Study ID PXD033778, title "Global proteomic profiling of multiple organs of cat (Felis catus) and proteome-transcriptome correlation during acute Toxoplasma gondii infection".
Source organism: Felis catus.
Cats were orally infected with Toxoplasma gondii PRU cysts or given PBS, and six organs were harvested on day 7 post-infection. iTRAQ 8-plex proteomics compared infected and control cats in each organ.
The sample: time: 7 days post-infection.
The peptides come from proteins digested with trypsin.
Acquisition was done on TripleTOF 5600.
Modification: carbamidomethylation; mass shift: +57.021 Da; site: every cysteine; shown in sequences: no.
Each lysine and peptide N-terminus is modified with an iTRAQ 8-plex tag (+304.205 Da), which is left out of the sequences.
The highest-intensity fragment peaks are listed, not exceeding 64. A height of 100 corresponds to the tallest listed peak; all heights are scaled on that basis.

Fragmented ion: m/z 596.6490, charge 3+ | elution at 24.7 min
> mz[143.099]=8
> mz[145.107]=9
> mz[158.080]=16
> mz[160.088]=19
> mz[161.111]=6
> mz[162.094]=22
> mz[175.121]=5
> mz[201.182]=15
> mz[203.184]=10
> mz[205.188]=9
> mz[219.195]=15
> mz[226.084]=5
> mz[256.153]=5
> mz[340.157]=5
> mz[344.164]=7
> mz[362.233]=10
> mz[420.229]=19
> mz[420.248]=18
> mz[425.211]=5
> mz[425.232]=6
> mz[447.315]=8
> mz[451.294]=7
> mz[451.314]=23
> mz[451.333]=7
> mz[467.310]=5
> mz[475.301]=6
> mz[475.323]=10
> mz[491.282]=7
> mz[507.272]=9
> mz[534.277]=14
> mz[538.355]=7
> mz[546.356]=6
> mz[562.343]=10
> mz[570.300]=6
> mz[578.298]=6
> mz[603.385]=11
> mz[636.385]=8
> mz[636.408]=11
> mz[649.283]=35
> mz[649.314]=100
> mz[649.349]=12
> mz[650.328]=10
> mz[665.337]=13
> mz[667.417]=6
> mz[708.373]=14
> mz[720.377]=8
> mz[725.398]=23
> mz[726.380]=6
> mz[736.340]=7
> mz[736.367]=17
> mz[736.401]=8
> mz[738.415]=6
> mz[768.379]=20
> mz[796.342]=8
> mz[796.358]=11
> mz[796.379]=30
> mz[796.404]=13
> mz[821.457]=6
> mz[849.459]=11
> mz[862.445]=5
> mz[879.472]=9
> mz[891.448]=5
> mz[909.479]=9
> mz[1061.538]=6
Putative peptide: DNDFLNEGQK (likely, 65%); or DNDFINEGQK (unlikely, 30%)
Peak assignments for the first candidate:
b1	420.25
y1	451.31
b2	534.28
y2-NH3	562.34
y3	636.41
b3	649.31
b4	796.38
y5-NH3	862.45
y5	879.47
b5-H2O	891.45
b5	909.48